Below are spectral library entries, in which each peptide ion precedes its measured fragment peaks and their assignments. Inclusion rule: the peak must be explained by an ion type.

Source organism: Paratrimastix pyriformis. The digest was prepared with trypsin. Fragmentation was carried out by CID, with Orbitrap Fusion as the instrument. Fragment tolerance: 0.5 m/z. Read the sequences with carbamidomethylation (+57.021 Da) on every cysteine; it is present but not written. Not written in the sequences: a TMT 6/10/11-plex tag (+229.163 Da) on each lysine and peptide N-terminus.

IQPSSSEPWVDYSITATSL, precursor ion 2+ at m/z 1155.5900
• 343.26 : 9 b1+
• 471.26 : 31 b2+
• 472.37 : 10 b2+ isotope
• 474.26 : 4 y5-H2O+
• 492.23 : 30 y5+
• 655.37 : 14 b4+
• 692.39 : 9 y7+
• 855.44 : 9 y8+
• 930.68 : 5 a7+
• 952.45 : 7 y9-H2O+
• 958.43 : 100 b7+
• 959.50 : 20 b7+ isotope
• 970.54 : 27 y9+
• 1037.42 : 25 b8-H2O+
• 1241.68 : 16 b9+
• 1340.73 : 62 b10+
• 1341.70 : 14 b10+ isotope
• 1352.70 : 61 y12+
• 1353.59 : 13 y12+ isotope
• 1455.94 : 18 b11+
• 1481.66 : 6 y13+
• 1618.84 : 35 b12+
• 1619.70 : 9 b12+ isotope
• 1637.82 : 5 y15-H2O+
• 1705.83 : 12 b13+
• 1818.99 : 51 b14+
• 1819.99 : 17 b14+ isotope
• 1839.93 : 17 y17+
• 1920.13 : 6 b15+
P(correct): 99%

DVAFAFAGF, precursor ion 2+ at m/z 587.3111
• 166.14 : 6 y1+
• 223.16 : 32 y2+
• 276.14 : 9 y3-H2O+
• 294.17 : 49 y3+
• 444.01 : 10 b2+
• 512.23 : 23 y5+
• 515.34 : 15 b3+
• 578.19 : 81 parent-H2O++
• 659.20 : 10 y6+
• 662.34 : 25 b4+
• 733.42 : 90 b5+
• 734.55 : 7 b5+ isotope
• 880.46 : 100 b6+
• 881.53 : 9 b6+ isotope
• 951.55 : 66 b7+
• 1008.52 : 32 b8+
P(correct): 99%